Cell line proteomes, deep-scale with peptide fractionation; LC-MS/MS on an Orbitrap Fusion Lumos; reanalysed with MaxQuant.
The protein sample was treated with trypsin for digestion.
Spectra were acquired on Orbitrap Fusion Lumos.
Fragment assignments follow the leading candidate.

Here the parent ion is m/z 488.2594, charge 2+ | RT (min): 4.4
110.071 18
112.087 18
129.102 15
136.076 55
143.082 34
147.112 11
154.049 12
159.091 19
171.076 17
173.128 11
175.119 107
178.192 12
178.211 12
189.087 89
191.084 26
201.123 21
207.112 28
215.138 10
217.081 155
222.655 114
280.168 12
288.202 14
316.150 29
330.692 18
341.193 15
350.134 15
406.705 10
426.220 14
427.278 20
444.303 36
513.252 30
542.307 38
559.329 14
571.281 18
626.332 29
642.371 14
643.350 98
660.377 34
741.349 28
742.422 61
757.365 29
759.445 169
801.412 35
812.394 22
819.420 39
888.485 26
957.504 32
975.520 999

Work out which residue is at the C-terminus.
R (arginine).

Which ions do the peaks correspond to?
parent 975.520; y6 759.445; b2 217.081; y1 175.119; y5-NH3 643.350; a2 189.087; y6-NH3 742.422; b7 801.412; y5 660.377; b3 316.150; y7 888.485; y5^2 330.692; Imm-R-NH3 112.087; y5-H2O 642.371; y2 288.202

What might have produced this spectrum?
SEVKDEIR (0.95)

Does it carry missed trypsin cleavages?
Missed cleavage count: 1; located after K4.